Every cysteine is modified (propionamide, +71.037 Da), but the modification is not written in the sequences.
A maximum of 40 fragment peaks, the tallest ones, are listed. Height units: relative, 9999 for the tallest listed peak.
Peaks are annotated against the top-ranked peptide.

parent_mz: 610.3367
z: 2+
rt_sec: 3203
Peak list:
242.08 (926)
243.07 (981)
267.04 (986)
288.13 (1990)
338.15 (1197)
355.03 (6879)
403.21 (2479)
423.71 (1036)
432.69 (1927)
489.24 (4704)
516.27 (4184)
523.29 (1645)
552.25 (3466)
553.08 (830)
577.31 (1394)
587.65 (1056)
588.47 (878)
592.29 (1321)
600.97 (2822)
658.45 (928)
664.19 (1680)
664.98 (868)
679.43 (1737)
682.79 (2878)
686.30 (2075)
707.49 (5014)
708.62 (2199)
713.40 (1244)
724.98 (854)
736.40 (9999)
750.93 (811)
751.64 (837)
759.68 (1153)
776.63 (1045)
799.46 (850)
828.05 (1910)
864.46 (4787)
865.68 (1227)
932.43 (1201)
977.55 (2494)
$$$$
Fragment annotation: 243.07 = b2 | 288.13 = y2 | 338.15 = b3-H2O | 403.21 = y3 | 432.69 = y7++ | 489.24 = y8++ | 516.27 = y4 | 523.29 = b5-H2O | 679.43 = y5 | 686.30 = b6-H2O | 736.40 = y6 | 799.46 = b7-H2O | 864.46 = y7 | 932.43 = b8 | 977.55 = y8
Hits:
- EIIQGYIDLR, very strong, 99%
Modifications: none
Elemental formula: C55H90N14O17
Share of listed intensity explained: 49%
Bonds covered: 7 of 9
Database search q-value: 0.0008

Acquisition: Recorded for this sample: run type: fraction series; organism: Methanosaeta and Candidatus Velamenicoccus archaeovorus (enrichment culture); material: cells; medium: methanogenic medium with limonene as carbon source; extract: 10 000 S pellet (10kS cells); fraction: gel slice 10. Cleavage enzyme: trypsin. MS/MS on LTQ Orbitrap Velos, fragmentation by CID. Fragment m/z values are accurate only to about 0.5.